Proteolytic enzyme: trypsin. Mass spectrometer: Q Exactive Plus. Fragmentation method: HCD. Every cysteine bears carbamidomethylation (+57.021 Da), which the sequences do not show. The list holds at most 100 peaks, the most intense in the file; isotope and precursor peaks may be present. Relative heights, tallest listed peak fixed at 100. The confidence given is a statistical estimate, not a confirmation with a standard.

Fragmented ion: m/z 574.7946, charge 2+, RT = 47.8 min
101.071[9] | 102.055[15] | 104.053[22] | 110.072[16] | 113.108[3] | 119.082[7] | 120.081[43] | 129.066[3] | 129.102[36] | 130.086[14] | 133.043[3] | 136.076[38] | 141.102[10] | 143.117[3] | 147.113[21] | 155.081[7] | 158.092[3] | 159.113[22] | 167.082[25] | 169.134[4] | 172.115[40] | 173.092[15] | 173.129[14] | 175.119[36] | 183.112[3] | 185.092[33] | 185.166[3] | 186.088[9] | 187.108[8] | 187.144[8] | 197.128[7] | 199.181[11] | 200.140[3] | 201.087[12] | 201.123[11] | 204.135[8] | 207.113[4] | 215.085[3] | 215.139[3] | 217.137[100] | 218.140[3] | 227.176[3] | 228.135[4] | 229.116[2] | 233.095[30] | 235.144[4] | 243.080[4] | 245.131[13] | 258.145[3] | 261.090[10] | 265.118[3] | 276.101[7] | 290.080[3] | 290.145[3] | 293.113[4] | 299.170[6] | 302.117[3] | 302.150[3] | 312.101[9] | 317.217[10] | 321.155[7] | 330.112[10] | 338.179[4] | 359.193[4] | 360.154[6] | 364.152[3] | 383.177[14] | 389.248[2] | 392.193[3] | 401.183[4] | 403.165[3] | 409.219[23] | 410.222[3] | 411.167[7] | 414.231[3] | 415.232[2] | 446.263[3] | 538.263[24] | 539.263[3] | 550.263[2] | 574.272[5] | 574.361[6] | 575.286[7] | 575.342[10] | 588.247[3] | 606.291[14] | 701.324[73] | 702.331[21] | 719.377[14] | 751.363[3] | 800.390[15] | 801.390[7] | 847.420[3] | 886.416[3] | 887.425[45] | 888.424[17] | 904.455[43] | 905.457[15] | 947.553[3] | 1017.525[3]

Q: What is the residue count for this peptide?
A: It has 10 residues.

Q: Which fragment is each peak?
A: 147.113 [y1+ +K]; 317.217 [y3+ +VA]; 446.263 [y4+ +E]; 606.291 [y5+ +C]; 719.377 [y6+ +I]; 847.420 [y7+ +Q]; 904.455 [y8+ +G]; 1017.525 [y9+ +I]; 245.131 [b2+ +MI]; 302.150 [b3+ +G]; 129.102 [y1-H2O+]; 130.086 [y1-NH3+]; 200.140 [y2-H2O+]; 201.123 [y2-NH3+]; 887.425 [y8-NH3+]; 217.137 [a2+]; 299.170 [int. IGQ]; 403.165 [int. ICE]; 101.071 [Imm-Q]; 102.055 [Imm-E]; 104.053 [Imm-M]; 133.043 [Imm-C(cam)]; 218.140 [a2+ isotope]; 888.424 [y8-NH3+ isotope]; 905.457 [y8+ isotope]

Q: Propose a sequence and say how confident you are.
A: MIGQICEVAK
Reliability: 99%
Apparently also in the isolation window: EMSVYEAYR/2 at m/z 574.26, with 175.119 [y1+]; 261.090 [b2+]; 338.179 [y2+]; 409.219 [y3+]; 538.263 [y4+]; 701.324 [y5+]; 800.390 [y6+]